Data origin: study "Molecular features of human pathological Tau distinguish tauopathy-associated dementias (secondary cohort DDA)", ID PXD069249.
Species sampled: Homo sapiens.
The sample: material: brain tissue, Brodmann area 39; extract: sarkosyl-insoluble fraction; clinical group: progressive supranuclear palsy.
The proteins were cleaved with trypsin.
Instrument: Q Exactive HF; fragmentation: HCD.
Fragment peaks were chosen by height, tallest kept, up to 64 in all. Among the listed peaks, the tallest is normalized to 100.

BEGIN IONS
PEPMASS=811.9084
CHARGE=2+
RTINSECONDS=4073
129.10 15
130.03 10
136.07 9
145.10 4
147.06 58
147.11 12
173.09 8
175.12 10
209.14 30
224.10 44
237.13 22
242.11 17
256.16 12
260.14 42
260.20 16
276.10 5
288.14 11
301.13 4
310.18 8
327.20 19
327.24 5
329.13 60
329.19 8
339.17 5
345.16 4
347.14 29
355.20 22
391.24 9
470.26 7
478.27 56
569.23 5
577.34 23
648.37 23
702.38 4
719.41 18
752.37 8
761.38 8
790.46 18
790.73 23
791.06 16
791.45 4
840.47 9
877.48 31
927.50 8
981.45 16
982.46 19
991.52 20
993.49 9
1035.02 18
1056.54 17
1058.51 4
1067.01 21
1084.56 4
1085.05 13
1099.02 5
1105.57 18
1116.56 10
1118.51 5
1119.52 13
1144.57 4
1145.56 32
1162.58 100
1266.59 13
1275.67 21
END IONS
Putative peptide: SPVPPSCQSPSPQRR 0.55; else DALVRM[Oxidation]RDLSSSEK 0.05; else something unlisted 0.40
Neutral mass: 1621.802 Da
Marked peaks, assuming the first:
478.27 → b5
1145.56 → y10
256.16 → a3
175.12 → y1
1058.51 → y9